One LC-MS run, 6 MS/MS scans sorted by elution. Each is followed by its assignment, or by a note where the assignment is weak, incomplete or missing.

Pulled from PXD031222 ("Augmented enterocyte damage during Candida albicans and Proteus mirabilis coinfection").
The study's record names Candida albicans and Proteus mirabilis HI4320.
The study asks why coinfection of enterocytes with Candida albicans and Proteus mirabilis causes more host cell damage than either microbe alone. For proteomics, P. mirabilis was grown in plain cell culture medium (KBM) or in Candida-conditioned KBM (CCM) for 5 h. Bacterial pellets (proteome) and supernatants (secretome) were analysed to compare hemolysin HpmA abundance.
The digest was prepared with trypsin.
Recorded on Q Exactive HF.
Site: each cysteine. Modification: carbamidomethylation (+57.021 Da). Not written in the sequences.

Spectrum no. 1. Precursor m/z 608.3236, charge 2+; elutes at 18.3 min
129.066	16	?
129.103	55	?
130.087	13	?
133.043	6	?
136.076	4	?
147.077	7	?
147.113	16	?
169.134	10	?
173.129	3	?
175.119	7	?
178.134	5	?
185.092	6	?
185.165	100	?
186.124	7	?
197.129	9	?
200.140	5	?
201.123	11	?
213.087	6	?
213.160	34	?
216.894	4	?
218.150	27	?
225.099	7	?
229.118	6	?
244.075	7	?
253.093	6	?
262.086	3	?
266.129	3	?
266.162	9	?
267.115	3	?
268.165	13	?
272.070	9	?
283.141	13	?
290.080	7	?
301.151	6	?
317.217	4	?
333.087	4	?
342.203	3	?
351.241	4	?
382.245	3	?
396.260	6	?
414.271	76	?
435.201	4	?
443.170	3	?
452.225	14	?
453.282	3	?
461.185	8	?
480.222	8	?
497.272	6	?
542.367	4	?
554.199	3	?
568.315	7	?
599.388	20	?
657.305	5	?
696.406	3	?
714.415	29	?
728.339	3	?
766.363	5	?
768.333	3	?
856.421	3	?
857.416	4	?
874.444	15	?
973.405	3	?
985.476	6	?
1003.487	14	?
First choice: no reliable match
Measured neutral mass: 1214.633 Da

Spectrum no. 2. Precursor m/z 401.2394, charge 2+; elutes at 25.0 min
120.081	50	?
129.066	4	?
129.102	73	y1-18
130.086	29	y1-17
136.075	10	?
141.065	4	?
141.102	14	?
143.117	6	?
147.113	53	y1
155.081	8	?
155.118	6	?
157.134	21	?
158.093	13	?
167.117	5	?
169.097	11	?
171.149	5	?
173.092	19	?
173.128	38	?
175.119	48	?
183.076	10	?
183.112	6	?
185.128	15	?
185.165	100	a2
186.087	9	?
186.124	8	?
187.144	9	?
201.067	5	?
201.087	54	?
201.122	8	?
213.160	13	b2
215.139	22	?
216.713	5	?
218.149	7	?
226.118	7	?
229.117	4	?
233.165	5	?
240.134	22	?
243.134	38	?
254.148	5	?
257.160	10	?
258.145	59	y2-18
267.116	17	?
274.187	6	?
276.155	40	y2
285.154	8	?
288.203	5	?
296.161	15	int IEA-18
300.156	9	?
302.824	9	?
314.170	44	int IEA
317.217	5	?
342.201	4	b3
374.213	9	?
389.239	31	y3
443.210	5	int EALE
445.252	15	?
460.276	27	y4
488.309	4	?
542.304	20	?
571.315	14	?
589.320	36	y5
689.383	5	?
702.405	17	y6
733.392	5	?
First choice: VIEALEK 0.95
PTMs: none
Chemical formula: C36H64N8O12
Calculated mass: 800.4644 Da
Bonds covered: 6 of 6
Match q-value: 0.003
Measured neutral mass: 800.464 Da

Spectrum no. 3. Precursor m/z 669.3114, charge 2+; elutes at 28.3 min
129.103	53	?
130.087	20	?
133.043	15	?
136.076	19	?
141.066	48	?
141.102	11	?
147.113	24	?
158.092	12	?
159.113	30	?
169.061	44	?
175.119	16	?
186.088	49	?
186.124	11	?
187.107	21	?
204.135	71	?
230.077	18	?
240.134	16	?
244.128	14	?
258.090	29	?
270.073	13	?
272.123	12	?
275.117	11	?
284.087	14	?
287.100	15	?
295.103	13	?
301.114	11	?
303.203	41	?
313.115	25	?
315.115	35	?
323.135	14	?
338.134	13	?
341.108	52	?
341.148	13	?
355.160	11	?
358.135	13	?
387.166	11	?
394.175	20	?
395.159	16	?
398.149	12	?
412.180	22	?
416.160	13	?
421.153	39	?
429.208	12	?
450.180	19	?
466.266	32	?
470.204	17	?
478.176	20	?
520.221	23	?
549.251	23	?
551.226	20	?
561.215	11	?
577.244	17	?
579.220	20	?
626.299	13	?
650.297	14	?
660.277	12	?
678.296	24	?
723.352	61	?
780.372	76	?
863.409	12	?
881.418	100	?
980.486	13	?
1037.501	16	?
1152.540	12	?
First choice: not identified
Measured neutral mass: 1336.608 Da

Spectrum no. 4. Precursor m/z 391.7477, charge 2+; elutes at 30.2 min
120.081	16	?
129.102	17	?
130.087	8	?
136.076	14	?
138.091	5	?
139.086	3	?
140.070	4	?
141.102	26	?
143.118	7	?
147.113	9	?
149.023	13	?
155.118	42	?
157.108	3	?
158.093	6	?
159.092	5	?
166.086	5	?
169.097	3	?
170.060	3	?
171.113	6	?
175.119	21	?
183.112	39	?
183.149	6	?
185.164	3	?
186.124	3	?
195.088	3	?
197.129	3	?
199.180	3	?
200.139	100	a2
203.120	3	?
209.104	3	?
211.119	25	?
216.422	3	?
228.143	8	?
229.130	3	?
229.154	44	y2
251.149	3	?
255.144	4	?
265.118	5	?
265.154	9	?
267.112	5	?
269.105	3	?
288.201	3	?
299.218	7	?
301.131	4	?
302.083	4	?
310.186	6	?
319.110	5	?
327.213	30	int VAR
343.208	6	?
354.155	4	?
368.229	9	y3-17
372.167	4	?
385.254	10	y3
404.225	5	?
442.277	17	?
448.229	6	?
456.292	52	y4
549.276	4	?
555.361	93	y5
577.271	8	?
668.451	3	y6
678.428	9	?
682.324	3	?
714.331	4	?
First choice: NIVARPI 0.75; or NIIGLPR 0.05
More than one peptide fits the precursor and some of the fragments.
Measured neutral mass: 781.481 Da

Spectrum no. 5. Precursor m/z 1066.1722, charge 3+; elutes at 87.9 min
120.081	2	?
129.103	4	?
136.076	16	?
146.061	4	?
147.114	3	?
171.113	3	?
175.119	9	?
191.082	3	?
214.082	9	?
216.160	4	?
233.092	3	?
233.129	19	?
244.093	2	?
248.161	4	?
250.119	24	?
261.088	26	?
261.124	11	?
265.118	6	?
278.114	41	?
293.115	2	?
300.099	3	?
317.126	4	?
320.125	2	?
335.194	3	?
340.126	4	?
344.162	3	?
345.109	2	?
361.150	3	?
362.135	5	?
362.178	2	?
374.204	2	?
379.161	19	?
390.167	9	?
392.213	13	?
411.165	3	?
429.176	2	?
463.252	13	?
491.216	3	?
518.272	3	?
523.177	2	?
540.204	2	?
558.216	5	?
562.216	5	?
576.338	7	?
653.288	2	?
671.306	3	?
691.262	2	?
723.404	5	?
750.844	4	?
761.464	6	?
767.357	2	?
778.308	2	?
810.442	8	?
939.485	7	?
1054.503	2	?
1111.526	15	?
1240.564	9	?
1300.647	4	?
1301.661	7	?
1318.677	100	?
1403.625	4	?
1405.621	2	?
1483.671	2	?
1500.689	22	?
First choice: unassigned
Measured neutral mass: 3195.495 Da

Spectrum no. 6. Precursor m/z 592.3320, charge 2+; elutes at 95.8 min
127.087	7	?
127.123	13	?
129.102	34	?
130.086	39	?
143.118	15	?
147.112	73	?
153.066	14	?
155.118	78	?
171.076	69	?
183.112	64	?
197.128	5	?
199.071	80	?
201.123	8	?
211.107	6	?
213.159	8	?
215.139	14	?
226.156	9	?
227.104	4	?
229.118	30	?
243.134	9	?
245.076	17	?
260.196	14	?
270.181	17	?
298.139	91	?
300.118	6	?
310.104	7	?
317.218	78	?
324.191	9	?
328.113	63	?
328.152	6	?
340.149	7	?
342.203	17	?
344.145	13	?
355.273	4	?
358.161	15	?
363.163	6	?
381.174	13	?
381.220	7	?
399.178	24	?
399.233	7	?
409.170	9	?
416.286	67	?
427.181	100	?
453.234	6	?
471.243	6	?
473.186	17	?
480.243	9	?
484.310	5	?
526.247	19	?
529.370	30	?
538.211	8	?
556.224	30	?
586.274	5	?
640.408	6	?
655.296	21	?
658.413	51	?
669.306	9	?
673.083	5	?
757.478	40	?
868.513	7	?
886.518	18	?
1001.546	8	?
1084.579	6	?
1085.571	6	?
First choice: no reliable match
Measured neutral mass: 1182.649 Da